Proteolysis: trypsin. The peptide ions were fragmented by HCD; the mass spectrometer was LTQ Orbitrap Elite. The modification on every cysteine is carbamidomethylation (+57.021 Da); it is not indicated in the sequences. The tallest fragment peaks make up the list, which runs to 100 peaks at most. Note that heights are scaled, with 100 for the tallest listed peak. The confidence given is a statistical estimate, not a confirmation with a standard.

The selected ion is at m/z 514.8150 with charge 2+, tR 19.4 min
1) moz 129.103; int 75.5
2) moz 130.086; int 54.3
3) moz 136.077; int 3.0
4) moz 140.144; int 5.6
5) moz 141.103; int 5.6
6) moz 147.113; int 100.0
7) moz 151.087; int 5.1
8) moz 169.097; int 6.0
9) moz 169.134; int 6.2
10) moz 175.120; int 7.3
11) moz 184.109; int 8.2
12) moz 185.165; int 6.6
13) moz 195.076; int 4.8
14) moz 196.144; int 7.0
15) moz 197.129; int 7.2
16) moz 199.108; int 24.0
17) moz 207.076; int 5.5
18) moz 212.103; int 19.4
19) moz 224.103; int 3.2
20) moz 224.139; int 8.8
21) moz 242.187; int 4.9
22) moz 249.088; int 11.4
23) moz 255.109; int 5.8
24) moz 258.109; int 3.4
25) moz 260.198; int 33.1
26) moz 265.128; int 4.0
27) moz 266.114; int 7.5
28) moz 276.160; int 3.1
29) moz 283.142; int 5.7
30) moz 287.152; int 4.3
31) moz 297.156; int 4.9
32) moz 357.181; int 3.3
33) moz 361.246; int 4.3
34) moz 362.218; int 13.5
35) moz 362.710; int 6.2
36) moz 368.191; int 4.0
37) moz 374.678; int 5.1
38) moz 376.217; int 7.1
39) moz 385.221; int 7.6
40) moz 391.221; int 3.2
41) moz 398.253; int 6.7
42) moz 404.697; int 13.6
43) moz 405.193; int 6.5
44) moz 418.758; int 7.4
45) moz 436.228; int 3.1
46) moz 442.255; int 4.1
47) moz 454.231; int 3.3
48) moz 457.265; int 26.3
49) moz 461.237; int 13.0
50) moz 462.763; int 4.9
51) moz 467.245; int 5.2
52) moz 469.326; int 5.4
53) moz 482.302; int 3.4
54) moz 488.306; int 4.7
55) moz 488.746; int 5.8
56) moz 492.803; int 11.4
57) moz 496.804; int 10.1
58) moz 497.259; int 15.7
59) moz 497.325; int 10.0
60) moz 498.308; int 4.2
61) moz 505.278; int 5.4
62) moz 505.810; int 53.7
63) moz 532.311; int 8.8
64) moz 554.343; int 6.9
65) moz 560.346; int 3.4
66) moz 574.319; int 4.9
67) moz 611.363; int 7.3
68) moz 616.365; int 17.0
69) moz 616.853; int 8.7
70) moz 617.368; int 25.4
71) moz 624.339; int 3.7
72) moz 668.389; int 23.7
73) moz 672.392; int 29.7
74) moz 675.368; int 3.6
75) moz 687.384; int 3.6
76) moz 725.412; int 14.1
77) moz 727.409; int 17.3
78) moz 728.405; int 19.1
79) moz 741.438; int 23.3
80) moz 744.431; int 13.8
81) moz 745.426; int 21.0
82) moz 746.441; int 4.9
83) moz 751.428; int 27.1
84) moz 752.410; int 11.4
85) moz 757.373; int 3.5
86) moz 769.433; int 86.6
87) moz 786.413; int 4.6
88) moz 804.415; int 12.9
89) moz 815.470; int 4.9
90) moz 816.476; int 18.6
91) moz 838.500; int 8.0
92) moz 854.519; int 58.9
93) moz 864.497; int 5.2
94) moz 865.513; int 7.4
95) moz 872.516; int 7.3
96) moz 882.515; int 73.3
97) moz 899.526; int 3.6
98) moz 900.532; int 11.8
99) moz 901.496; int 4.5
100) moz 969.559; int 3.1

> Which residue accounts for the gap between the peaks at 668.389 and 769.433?
They sit 101.044 apart, and that matches threonine (T) (residue mass 101.048).

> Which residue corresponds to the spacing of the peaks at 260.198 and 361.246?
The residue matching the gap of 101.048 is threonine (T), residue mass 101.048.

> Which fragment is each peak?
147.11,y1 +K
260.20,y2 +L
361.25,y3 +T
532.31,y6 +GGG
872.52,y9 +LQV
398.25,b3 +RLQ
497.33,b4 +V
554.34,b5 +G
611.36,b6 +G
668.39,b7 +G
769.43,b8 +T
385.22,b8(2+)
882.52,b9 +L
129.10,y1-H2O
130.09,y1-NH3
242.19,y2-H2O
741.44,y8-H2O
854.52,y9-H2O
751.43,b8-H2O
752.41,b8-NH3
376.22,b8-H2O(2+)
864.50,b9-H2O
469.33,a4
505.81,parent-H2O(2+)

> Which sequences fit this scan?
  RLQVGGGTLK	0.99

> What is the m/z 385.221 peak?
Assignment for m/z 385.221: b8(2+), i.e. the first 8 residues (RLQVGGGT), charge 2+.

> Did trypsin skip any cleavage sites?
Cleavage did not occur after R1; the total is 1.

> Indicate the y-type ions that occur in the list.
y1, y2, y3, y6 and y9.